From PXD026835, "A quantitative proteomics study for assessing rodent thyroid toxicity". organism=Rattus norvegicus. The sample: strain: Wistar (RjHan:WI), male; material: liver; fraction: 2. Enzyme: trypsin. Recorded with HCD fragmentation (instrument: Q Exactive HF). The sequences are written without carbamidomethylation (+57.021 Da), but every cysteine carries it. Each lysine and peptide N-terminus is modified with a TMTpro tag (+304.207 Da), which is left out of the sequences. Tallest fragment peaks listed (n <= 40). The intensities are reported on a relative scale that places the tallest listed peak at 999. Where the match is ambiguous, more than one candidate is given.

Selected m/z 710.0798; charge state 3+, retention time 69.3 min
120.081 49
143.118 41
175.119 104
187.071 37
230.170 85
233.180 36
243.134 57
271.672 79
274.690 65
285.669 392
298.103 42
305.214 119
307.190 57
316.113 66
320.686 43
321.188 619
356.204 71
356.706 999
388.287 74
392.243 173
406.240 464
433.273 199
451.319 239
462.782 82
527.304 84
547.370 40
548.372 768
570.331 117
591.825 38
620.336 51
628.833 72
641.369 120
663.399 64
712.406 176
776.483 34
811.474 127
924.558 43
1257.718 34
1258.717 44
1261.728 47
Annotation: 187.071 int EG; 243.134 int LE; 274.690 y2^2; 285.669 b2^2; 298.103 int EEG-18; 305.214 intact tag; 316.113 int EEG; 321.188 b3^2; 356.706 b4^2; 406.240 b5^2; 433.273 b1; 451.319 y1; 462.782 b6^2; 527.304 b7^2; 548.372 y2; 570.331 b2; 591.825 b8^2; 620.336 b9^2; 641.369 b3; 663.399 y3; 712.406 b4; 776.483 y4; 811.474 b5; 924.558 b6
Putative peptide: QHAAVLEEGILDPK (99%)
Mods: only the fixed ones
Error: -0.4 ppm
Backbone bonds with an ion: 13 of 13
Neutral mass: 2127.218 Da